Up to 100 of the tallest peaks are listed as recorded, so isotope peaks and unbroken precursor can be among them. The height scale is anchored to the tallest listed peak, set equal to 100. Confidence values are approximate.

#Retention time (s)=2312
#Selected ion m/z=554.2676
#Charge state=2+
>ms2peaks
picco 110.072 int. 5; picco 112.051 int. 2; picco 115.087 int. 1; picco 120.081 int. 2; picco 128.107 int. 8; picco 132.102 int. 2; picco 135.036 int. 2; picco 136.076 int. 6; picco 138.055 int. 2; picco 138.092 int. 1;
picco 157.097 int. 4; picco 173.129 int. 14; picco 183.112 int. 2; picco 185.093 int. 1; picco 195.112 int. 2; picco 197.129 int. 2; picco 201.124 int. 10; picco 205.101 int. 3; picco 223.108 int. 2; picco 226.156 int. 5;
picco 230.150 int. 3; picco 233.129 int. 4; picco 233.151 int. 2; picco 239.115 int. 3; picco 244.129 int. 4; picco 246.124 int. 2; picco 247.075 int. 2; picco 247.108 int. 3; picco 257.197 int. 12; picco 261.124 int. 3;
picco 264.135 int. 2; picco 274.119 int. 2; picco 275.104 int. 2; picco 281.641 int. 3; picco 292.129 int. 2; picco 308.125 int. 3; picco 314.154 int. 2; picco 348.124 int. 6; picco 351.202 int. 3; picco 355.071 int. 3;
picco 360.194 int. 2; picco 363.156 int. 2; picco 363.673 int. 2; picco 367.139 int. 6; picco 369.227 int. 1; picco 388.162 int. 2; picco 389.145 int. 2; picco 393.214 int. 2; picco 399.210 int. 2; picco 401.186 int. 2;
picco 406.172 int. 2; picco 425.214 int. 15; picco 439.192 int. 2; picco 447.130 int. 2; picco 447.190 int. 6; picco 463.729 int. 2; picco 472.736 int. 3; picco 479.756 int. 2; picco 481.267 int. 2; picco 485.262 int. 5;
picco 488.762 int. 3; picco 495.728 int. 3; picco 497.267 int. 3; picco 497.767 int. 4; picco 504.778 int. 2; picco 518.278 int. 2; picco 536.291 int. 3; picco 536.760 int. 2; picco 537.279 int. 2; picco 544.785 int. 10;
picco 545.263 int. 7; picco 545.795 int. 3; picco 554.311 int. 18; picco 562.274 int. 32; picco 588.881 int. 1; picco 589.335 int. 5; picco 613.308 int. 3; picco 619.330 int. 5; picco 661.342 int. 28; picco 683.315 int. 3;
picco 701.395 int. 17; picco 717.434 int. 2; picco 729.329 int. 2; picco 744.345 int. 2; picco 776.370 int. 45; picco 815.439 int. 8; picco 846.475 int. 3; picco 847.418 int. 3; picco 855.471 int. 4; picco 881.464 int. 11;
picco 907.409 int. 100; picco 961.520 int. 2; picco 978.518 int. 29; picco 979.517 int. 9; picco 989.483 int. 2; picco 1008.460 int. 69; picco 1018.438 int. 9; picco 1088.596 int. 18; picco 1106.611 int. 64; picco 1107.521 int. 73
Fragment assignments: [(110.072, "imm(H)"), (136.076, "imm(Y)"), (173.129, "a2"), (183.112, "b2-H2O"), (201.124, "b2"), (247.075, "MD internal"), (281.641, "y4 2+"), (314.154, "b3-H2O"), (348.124, "TMD internal"), (425.214, "y3"), (439.192, "DVHS internal"), (447.190, "b4"), (463.729, "b8 2+"), (495.728, "y8-H2O 2+"), (545.263, "precursor-H2O 2+"), (562.274, "y4"), (661.342, "y5"), (683.315, "b6"), (776.370, "y6"), (907.409, "y7"), (1008.460, "y8"), (1107.521, "precursor")]
Proposed peptide: VTMDVHSRY
P(correct): 0.99
Modified residues: none
Chemical formula: C47H74N14O15S
Monoisotopic mass: 1106.5179 Da
Precursor mass error: +2.5 ppm
Share of listed intensity explained: 54%
Protein match: RNA cytidine acetyltransferase (NAT10, Q9H0A0)
Species: Homo sapiens
Measured neutral mass: 1106.521 Da
Residues whose order the peaks leave open: S7-R8
Probable co-eluting peptide: KPYVTKEEL (2+), giving y1 132.102, b2 226.156, b5 589.335, y5 619.330, b6 717.434, b7 846.475, y7 881.464, y8 978.518

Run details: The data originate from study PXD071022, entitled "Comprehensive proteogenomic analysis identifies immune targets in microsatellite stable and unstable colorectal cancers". The sample was taken from Homo sapiens. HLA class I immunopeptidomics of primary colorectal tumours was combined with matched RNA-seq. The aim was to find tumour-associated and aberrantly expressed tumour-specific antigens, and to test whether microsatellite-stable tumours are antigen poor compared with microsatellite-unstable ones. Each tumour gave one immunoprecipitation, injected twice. Recorded for this sample: material: primary tumor tissue (colon); clinical group: colorectal adenocarcinoma; extract: HLA class I peptides (W6/32 immunoprecipitation). Undigested sample; no protease applied. Instrument used: Orbitrap Ascend.